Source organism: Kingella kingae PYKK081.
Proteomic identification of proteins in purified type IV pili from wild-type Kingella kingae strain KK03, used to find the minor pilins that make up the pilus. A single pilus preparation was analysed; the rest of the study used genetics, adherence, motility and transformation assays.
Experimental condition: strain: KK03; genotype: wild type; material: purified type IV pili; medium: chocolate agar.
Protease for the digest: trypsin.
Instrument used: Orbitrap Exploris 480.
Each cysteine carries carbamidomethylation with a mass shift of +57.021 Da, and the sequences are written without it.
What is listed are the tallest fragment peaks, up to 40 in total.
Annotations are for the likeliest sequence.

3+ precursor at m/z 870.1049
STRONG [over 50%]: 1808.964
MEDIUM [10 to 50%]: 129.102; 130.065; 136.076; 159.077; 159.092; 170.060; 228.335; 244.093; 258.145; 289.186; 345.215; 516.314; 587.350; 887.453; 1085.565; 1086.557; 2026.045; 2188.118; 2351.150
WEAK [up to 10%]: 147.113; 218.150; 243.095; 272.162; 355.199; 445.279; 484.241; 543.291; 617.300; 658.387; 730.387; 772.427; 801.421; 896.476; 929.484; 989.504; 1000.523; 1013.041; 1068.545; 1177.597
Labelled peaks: y5 at 617.300, y6 +L at 730.387, y7 +A at 801.421, y8 +Q at 929.484, y9 +A at 1000.523, y16 at 1808.964, y19 +YTD at 2188.118, y20 +Y at 2351.150, b2 +TG at 159.077, b3 +V at 258.145, y16-NH3^2+ at 896.476, y19-H2O^2+ at 1085.565, NE internal at 244.093, Y immonium at 136.076
Possible identities:
#1 TGVYYTDPAEREIIAQALANEQR, 0.90
Modifications: none; Molecular formula: C113H178N32O39; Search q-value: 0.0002; Observed mass: 2607.293 Da